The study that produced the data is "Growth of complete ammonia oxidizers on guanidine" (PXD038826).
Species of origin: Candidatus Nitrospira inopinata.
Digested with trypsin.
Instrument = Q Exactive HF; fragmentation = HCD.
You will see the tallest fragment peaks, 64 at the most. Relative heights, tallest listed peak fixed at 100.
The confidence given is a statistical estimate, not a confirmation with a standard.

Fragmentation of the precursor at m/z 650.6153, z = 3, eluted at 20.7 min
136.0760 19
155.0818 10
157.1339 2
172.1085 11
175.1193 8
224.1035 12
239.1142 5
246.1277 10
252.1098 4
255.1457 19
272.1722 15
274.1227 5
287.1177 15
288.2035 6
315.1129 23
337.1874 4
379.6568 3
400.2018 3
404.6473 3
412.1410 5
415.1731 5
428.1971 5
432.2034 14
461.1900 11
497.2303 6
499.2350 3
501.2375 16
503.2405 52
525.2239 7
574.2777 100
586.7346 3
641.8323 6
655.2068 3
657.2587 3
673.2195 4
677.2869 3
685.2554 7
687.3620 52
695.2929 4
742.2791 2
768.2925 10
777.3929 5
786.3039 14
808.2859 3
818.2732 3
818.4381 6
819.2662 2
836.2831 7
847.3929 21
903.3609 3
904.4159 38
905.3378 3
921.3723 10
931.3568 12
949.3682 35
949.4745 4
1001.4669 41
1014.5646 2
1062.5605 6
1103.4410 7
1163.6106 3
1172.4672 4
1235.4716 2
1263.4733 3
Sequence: IC[+57.0215]NHC[+57.0215]TYPGC[+57.0215]LAAC[+57.0215]PR
Confidence: 99%
Also possible: none
Backbone bonds with an ion: 13 of 15
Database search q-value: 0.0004
Precursor neutral mass: 1948.824 Da
Order taken from the database: I1-C2, N3-H4
Peak identities: {"136.0760": "imm Y", "155.0818": "internal PG", "175.1193": "y1", "246.1277": "a2", "252.1098": "internal NH", "255.1457": "y2-NH3", "272.1722": "y2", "274.1227": "b2", "315.1129": "internal PGC[+57.0215]", "412.1410": "internal C[+57.0215]NH", "415.1731": "y3-NH3", "428.1971": "internal PGC[+57.0215]L", "432.2034": "y3", "497.2303": "a4", "499.2350": "internal PGC[+57.0215]LA", "501.2375": "y9^2+", "503.2405": "y4", "525.2239": "b4", "574.2777": "y5", "657.2587": "a5", "685.2554": "b5", "687.3620": "y6", "768.2925": "b6-H2O", "786.3039": "b6", "847.3929": "y7", "904.4159": "y8", "921.3723": "a7", "931.3568": "b7-H2O", "949.3682": "b7", "1001.4669": "y9", "1103.4410": "b9", "1235.4716": "a10", "1263.4733": "b10"}